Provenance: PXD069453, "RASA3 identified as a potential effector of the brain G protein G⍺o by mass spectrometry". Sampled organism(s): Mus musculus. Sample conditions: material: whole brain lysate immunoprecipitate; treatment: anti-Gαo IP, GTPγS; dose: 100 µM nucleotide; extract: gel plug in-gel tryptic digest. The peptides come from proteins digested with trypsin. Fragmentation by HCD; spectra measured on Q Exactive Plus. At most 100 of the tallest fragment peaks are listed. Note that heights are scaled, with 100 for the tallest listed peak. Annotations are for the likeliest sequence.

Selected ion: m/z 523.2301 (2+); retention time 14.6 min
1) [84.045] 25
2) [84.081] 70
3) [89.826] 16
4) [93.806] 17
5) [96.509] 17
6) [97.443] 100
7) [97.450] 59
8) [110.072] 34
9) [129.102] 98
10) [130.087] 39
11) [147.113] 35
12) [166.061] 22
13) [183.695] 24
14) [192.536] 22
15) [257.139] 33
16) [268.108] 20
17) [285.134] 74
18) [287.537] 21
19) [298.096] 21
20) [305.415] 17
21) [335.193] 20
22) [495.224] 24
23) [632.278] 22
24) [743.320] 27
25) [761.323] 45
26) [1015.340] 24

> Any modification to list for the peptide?
Yes. Mods: carbamidomethylation on C5.

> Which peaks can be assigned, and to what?
147.11 [y(1)], 335.19 [y(3)], 495.22 [y(4)], 632.28 [y(5)], 761.32 [y(6)], 285.13 [b(2)], 129.10 [y(1)-H2O], 130.09 [y(1)-NH3], 743.32 [y(6)-H2O], 257.14 [a(2)], 84.05 [E-H2O immonium], 84.08 [K-NH3 immonium], 110.07 [H immonium]

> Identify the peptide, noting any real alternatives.
* FHEHC(+57.02)STK: 99%

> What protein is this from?
RAF proto-oncogene serine/threonine-protein kinase (Raf1, Q99N57), residues 172 to 179.

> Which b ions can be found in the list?
b2.

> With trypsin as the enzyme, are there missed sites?
No site was missed.

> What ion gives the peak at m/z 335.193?
The ion observed at m/z 335.193 is y(3). It represents the last 3 residues (STK), charge 1+.